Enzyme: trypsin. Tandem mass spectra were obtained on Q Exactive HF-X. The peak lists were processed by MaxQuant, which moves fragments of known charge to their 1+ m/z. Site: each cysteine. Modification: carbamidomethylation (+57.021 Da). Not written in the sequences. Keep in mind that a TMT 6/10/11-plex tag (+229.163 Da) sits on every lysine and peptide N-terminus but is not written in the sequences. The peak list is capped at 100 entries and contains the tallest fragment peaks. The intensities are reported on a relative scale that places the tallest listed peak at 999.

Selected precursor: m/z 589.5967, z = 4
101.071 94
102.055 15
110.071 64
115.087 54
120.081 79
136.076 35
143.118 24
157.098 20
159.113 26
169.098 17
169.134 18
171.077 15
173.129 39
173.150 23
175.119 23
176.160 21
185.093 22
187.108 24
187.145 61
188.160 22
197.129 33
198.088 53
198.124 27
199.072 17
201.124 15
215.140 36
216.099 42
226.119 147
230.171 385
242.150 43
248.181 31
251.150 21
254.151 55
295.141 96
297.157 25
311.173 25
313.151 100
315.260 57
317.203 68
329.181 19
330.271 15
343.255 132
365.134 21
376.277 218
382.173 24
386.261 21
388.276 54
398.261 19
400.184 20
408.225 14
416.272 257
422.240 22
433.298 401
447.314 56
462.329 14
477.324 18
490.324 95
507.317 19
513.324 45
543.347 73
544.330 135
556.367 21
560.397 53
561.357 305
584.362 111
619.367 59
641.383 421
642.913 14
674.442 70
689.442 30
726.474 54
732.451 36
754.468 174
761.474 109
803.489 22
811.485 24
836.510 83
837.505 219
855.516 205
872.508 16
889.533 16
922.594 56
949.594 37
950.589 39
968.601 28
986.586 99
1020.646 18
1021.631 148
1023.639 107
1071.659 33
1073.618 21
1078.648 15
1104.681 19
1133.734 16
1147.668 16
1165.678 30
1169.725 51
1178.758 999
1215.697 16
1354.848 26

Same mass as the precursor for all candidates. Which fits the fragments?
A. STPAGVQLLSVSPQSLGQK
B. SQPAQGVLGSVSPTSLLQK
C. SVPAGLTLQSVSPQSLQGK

Option: C; peptide: SVPAGLTLQSVSPQSLQGK. Matching b and y ions: 8 for A, 2 for B and 16 for C.

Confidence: 0.99
Interpreted peaks:
- Q immonium, 101.071
- int(SP-CO), 157.098
- int(SV-CO), 159.113
- int(PA), 169.098
- int(VP-CO), 169.134
- int(SL-CO), 173.129
- int(SP), 185.093
- int(SV), 187.108
- int(LT-CO), 187.145
- int(VP), 197.129
- int(QS-H2O), 198.088
- int(PQ-CO), 198.124
- int(SL), 201.124
- int(LT), 215.140
- int(QS), 216.099
- int(PQ), 226.119
- cleaved tag, 230.171
- int(LQ), 242.150
- int(SPQ-H2O), 295.141
- int(LQS-H2O), 311.173
- int(SPQ), 313.151
- b1, 317.203
- int(LQS), 329.181
- y1, 376.277
- a2, 388.276
- b2-H2O, 398.261
- int(SPQS), 400.184
- b2, 416.272
- y2, 433.298
- b3, 513.324
- y3-H2O, 543.347
- y3-NH3, 544.330
- a4, 556.367
- y3, 561.357
- b4, 584.362
- b5, 641.383
- y4, 674.442
- a6, 726.474
- b6, 754.468
- y5, 761.474
- b7-H2O, 837.505
- b7, 855.516
- y6-NH3, 872.508
- y6, 889.533
- b8-H2O, 950.589
- b8, 968.601
- y7, 986.586
- y8, 1073.618
- b9-H2O, 1078.648
- b10-H2O, 1165.678